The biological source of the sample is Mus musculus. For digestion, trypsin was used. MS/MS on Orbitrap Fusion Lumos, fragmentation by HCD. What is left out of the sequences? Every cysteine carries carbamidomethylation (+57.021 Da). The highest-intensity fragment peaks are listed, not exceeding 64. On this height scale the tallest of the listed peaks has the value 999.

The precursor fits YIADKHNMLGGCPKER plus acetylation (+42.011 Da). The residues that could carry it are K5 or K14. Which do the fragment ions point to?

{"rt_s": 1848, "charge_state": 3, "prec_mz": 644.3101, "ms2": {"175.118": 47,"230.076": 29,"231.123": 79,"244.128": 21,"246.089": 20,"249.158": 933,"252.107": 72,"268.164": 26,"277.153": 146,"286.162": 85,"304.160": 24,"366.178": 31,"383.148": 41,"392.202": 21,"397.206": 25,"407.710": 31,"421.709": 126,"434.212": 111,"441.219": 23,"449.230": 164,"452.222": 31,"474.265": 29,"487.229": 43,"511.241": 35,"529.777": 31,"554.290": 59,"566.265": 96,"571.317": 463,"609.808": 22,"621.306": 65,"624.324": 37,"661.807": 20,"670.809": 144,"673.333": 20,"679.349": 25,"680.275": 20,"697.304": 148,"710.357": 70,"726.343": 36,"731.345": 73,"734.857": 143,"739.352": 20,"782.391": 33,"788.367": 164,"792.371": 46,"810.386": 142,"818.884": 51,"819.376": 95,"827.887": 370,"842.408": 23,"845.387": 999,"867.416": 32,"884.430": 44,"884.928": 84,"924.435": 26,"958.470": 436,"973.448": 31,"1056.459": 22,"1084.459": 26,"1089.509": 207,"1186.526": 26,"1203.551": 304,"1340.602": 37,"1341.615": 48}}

Fits K14, not K5: y4 at 571.317, y7 at 845.387 and y8 at 958.470. With the modification at K14, the peptide reads YIADKHNMLGGCPK(+42.01)ER.

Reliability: highly likely
Assigned peaks: y1 (175.118), int DK (244.128), int NM (246.089), a2 (249.158), int HN (252.107), int PK(+42.01) (268.164), b2 (277.153), y4^2 (286.162), y2 (304.160), y5^2 (366.178), int HNM (383.148), int PK(+42.01)E (397.206), b7^2 (421.709), int ADKH (452.222), y3 (474.265), b8^2 (487.229), int KHNM (511.241), y4-NH3 (554.290), y4 (571.317), y11-H2O^2 (661.807), y11^2 (670.809), b6-H2O (710.357), y12-NH3^2 (726.343), y5 (731.345), y12^2 (734.857), y6 (788.367), y13^2 (792.371), y14-H2O^2 (818.884), y14-NH3^2 (819.376), y14^2 (827.887), b7 (842.408), y7 (845.387), y15^2 (884.430), y15^2 M+1 (884.928), y8 (958.470), b8 (973.448), y9 (1089.509), y10-NH3 (1186.526), y10 (1203.551), y11 (1340.602), y11 M+1 (1341.615)